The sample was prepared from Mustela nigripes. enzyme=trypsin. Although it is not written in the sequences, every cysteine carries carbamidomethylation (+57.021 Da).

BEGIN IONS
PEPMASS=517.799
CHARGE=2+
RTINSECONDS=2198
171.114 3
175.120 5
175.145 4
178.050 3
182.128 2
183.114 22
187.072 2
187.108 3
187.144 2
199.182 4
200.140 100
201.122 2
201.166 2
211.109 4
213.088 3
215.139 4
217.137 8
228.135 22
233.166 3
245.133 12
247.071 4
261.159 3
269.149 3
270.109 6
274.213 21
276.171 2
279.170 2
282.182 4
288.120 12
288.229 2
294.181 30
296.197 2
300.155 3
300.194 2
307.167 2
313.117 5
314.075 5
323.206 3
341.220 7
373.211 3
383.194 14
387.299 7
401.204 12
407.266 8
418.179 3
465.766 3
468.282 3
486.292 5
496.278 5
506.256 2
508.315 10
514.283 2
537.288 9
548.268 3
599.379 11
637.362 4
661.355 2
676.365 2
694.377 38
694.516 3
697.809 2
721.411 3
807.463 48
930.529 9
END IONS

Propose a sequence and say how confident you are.
NLLGETIFK
Confidence: high

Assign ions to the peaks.
ion	m/z
y2	294.181
y3	407.266
y4	508.315
y5	637.362
y6	694.377
y7	807.463
b2	228.135
b3	341.220
y2-H2O	276.171
y6-H2O	676.365
b2-NH3	211.109
b3-H2O	323.206
a2	200.140
internal LG	171.114
internal GE	187.072
internal TI-CO	187.144
internal TI	215.139
internal IF-CO	233.166
internal IF	261.159
internal GET-H2O	270.109
internal GET	288.120
internal LGE	300.155
internal LGET	401.204

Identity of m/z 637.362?
For m/z 637.362, the assignment is y5: the last 5 residues (ETIFK), charge 1+.

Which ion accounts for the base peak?
m/z 200.140 = a2; the first 2 residues (NL), charge 1+, minus CO.